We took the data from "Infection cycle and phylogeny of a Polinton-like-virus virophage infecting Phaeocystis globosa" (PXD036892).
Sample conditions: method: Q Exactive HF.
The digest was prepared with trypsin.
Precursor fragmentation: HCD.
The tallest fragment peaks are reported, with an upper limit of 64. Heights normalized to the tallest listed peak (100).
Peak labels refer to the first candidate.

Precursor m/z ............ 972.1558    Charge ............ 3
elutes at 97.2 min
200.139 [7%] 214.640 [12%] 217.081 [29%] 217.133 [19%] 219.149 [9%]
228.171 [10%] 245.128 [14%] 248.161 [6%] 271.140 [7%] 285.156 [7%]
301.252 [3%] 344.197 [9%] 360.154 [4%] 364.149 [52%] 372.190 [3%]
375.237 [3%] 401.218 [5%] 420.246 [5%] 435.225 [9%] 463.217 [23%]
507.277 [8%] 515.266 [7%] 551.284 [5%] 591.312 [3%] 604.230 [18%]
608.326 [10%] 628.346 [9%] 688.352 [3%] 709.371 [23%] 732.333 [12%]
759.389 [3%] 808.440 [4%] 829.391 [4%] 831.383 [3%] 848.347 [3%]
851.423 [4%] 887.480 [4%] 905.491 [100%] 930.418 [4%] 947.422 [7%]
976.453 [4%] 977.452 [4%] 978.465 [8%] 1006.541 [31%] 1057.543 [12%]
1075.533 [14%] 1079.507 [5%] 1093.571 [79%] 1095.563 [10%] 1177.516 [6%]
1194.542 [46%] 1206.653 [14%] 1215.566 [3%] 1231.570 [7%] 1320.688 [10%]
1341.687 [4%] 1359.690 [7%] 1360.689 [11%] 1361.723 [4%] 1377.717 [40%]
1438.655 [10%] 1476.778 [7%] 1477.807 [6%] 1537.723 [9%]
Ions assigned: 248.161 (y(2)), 420.246 (y(4)), 507.277 (y(5)), 608.326 (y(6)), 709.371 (y(7)), 808.440 (y(8)), 905.491 (y(9)), 1006.541 (y(10)), 1093.571 (y(11)), 1206.653 (y(12)), 1320.688 (y(13)), 1377.717 (y(14)), 1476.778 (y(15)), 217.081 (b(2)), 364.149 (b(3)), 463.217 (b(4)), 591.312 (b(5)), 851.423 (b(7)), 1079.507 (b(9)), 1194.542 (b(10)), 1438.655 (b(12)), 1537.723 (b(13)), 887.480 (y(9)-H2O), 1359.690 (y(14)-H2O), 1360.689 (y(14)-NH3), 1177.516 (b(10)-NH3), 435.225 (a(4)), 217.133 (PF-CO internal), 228.171 (VK internal), 245.128 (PF internal), 271.140 (VGN internal), 285.156 (GNL internal), 344.197 (PFV internal), 360.154 (DPF internal), 375.237 (FVK internal), 401.218 (PFVG internal), 604.230 (PYNND internal), 628.346 (PFVGNL internal)
Leading candidate: SEFVKPYNNDPFVGNLSTPVTTSTATK
Conf.: very strong
Chemical formula: C130H200N32O44 | Precursor error: +2.0 ppm | Explained intensity: 80% | Cleavages seen: 20 of 26 | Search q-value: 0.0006 | Neutral mass: 2913.446 Da